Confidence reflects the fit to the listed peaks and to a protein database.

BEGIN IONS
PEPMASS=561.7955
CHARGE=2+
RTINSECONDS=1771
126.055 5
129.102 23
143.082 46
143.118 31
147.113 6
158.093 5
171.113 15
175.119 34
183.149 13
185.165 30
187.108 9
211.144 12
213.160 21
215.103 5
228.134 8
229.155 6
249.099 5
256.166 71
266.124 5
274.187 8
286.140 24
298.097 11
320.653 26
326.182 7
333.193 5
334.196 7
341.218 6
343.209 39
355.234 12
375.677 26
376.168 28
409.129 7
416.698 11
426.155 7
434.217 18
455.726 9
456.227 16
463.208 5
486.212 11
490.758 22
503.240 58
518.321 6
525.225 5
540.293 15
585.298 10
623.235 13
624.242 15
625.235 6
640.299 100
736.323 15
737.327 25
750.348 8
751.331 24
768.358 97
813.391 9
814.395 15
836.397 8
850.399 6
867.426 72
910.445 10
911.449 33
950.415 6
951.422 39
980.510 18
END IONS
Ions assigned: {"175.119": "y(1) +R", "343.209": "y(3) +PA", "503.240": "y(4) +C(cam)", "640.299": "y(5) +H", "320.653": "y(5)(2+)", "768.358": "y(6) +Q", "867.426": "y(7) +V", "434.217": "y(7)(2+)", "980.510": "y(8) +L", "490.758": "y(8)(2+)", "143.082": "b(1) +(carb)-V", "256.166": "b(2) +L", "355.234": "b(3) +V", "158.093": "y(1)-NH3", "326.182": "y(3)-NH3", "486.212": "y(4)-NH3", "751.331": "y(6)-NH3", "376.168": "y(6)-NH3(2+)", "850.399": "y(7)-NH3", "185.165": "LV-CO internal", "213.160": "LV internal", "228.134": "VQ internal", "266.124": "QH internal", "298.097": "HC(cam) internal", "341.218": "LVQ internal", "426.155": "QHC(cam) internal", "525.225": "VQHC(cam) internal"}
What it could be: {"(carb)-VLVQHC(cam)PAR": "confident"}
Mods: carbamylation on the N-terminus and carbamidomethylation on C6; Formula: C47H79N17O13S; Explained intensity: 62%; Protein: Lysine-specific demethylase 2A (KDM2A, Q9Y2K7); Protein positions: 835-843; Taxon: Homo sapiens; Observed mass: 1121.576 Da; Residues the ladder does not order: P7-A8

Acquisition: Organism of origin: Homo sapiens. Sample details: clinical group: histologically normal; time: adult; material: CD4+ T cells; extract: basic reversed-phase peptide fractionation; method: basic reversed-phase fractionation, LTQ Orbitrap Elite; fraction: 04. enzyme=trypsin. Peptide fragmentation: HCD.